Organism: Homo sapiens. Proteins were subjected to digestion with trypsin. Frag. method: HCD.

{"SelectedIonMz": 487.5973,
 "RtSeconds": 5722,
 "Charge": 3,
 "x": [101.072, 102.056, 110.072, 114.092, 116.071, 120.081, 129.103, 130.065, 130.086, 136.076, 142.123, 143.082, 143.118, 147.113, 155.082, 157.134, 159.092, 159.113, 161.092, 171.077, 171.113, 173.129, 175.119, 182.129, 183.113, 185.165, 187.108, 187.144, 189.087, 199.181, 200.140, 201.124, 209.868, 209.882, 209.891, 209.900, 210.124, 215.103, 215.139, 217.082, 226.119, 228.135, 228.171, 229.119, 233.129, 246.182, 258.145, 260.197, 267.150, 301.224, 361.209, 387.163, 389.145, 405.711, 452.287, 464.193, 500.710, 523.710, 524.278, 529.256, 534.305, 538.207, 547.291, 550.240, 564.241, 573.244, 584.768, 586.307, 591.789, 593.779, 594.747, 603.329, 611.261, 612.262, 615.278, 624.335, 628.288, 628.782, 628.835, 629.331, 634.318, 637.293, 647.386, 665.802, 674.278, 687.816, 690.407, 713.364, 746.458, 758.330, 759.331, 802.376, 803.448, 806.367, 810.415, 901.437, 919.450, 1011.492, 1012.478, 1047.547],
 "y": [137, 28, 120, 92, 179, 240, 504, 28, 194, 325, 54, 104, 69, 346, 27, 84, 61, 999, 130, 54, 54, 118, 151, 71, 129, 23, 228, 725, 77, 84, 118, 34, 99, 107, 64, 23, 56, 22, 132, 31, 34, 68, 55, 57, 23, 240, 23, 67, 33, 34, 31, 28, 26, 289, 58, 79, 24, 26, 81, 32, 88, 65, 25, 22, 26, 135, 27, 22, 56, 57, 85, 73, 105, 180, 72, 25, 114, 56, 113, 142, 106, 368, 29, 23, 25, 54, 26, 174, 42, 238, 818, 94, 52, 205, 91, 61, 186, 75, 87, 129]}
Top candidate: SVQVKLGDSWDVK [almost certain, 99%]
PTMs: none | Calculated mass: 1459.7671 Da | Cleavages seen: 9 of 12 | Residues the ladder does not order: S1-V2, Q3-V4, G7-D8
Matched peaks: 101.072 immonium Q; 129.103 y1-H2O; 130.086 y1-NH3; 147.113 y1; 159.092 immonium W; 159.113 a2; 187.108 b2; 228.171 y2-H2O; 246.182 y2; 361.209 y3; 389.145 int. DSW; 524.278 y9^2; 547.291 y4; 628.835 y11-H2O^2; 629.331 y11-NH3^2; 634.318 y5; 806.367 y7; 901.437 y8-H2O; 919.450 y8; 1047.547 y9